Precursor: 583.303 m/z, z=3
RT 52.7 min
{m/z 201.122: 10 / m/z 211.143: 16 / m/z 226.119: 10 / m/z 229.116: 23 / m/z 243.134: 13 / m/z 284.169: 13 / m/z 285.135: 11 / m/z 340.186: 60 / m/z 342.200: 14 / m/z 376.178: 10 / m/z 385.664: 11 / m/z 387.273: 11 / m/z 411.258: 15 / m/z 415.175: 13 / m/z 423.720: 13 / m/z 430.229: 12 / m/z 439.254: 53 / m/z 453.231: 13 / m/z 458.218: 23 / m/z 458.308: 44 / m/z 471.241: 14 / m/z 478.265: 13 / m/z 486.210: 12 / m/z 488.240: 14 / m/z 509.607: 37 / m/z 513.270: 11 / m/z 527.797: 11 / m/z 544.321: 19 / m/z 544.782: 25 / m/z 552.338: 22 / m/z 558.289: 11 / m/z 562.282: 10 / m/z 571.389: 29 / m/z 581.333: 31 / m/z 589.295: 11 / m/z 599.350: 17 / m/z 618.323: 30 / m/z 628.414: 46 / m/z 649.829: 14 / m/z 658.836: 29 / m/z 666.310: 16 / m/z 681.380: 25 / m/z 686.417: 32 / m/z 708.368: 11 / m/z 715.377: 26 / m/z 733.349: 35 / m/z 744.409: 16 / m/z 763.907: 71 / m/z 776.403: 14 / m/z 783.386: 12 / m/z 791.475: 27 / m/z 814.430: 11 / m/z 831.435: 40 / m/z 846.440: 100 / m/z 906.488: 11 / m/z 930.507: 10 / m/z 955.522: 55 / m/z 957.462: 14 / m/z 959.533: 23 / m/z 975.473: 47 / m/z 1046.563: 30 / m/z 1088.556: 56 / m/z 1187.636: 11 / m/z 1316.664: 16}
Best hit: ALSDAADQANYGLAVLR, 0.90
Modified residues: none; Calculated monoisotopic mass: 1746.8901 Da; Explained intensity: 14%; Bond coverage: 6 of 16; Measured neutral mass: 1746.887 Da; Order not fixed by the main ion series: A1-A5, A6-N10, V15-R17
Assigned peaks:
387.273  y3
430.229  a5
458.218  b5
458.308  y4
571.389  y5
628.414  y6
791.475  y7
959.533  y9-17

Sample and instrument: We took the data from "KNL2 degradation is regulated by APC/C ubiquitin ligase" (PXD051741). Sample organism: Arabidopsis thaliana. Conditions of this sample: extract: IgG bead affinity purification, in-gel tryptic digest. The sample was digested using trypsin. Acquisition was done on maXis.